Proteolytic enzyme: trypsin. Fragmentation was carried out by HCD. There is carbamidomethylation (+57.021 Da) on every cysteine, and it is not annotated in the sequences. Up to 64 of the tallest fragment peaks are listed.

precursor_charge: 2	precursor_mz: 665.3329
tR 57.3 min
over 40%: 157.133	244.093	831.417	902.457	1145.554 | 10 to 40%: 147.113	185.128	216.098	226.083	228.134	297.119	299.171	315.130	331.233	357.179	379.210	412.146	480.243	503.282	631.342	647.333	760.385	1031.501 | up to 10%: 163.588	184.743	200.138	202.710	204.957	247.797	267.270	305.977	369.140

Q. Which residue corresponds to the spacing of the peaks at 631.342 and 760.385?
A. The residue mass of glutamate (E) is 129.043, which matches the gap of 129.043.

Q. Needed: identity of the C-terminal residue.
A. K, lysine.

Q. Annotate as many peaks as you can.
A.
147.113	y1 +K
331.233	y3 +LA
503.282	y5 +GD
631.342	y6 +Q
760.385	y7 +E
831.417	y8 +A
902.457	y9 +A
1031.501	y10 +E
1145.554	y11 +N
185.128	b2 +AL
299.171	b3 +N
200.138	y2-H2O
157.133	a2
216.098	internal NE-CO
226.083	internal NE-H2O
228.134	internal LN
244.093	internal NE
297.119	internal NEA-H2O
315.130	internal NEA
357.179	internal LNE

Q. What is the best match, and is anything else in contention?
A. ALNEAAEQGDLAK [secure]

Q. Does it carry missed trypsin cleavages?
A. Zero.

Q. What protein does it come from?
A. Uncharacterized protein (B9G79_02185, A0A1Z3N4Q0, Bdellovibrio bacteriovorus), residues 31 to 43.

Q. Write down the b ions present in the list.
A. b2 and b3.